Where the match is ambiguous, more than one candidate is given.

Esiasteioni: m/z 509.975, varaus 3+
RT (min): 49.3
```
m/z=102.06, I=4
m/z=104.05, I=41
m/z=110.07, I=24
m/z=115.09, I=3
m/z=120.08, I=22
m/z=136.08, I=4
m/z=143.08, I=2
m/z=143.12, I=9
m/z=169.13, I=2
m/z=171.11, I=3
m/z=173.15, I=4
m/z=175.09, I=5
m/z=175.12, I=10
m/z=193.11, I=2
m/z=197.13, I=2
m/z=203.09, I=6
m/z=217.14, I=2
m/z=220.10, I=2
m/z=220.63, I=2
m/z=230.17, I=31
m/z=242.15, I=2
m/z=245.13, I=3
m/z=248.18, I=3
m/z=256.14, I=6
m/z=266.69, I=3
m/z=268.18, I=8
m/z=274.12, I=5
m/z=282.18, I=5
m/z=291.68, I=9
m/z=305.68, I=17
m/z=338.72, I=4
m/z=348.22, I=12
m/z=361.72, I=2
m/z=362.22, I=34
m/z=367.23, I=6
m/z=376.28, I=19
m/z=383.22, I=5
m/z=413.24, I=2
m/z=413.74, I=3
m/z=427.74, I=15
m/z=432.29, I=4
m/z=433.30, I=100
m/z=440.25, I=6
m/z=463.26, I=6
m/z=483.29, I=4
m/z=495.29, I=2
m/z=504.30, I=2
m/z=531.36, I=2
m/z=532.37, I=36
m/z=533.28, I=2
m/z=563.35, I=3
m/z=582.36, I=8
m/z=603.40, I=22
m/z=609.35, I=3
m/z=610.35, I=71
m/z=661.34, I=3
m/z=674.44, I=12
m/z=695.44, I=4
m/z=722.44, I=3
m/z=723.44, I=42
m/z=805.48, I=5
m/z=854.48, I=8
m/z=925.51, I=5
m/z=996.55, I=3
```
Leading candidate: [+229.1629]-H[+15.9949]GAVIMAAVGK[+229.1629]
Est. probability: 99%
PTMs: a TMT 6/10/11-plex tag on the N-terminus, oxidation on H1 and a TMT 6/10/11-plex tag on K11 | Formula: C62[13C]8H120N16[15N]2O17S | Calculated mass: 1526.9009 Da | Share of listed intensity explained: 82% | Backbone bonds with an ion: 10 of 10 | Species: Oreochromis niloticus | Order not fixed by the main ion series: none
Labelled peaks: Imm-M 104.05, Imm-H 110.07, internal AA-28 115.09, internal AA 143.08, internal AV-28 143.12, internal AV 171.11, internal MA-28 175.09, internal MA 203.09, internal IM-28 217.14, b2^2 220.63, cleaved tag 230.17, internal AAV 242.15, internal IM 245.13, b3^2 256.14, y3^2 266.69, internal MAA 274.12, b4^2 305.68, b5^2 362.22, y1 376.28, b1 383.22, b6^2 427.74, y2 433.30, b2 440.25, b7^2 463.26, a3 483.29, parent-17^3 504.30, y3 532.37, a4 582.36, y4 603.40, b4 610.35, y5 674.44, a5 695.44, b5 723.44, y6 805.48, b6 854.48, b7 925.51, b8 996.55

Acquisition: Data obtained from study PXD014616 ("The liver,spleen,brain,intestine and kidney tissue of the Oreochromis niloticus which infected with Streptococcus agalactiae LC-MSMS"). Organism(s): Oreochromis niloticus niloticus. Recorded for this sample: fraction: 5. Proteins were digested with trypsin. Data were collected with HCD fragmentation on Q Exactive.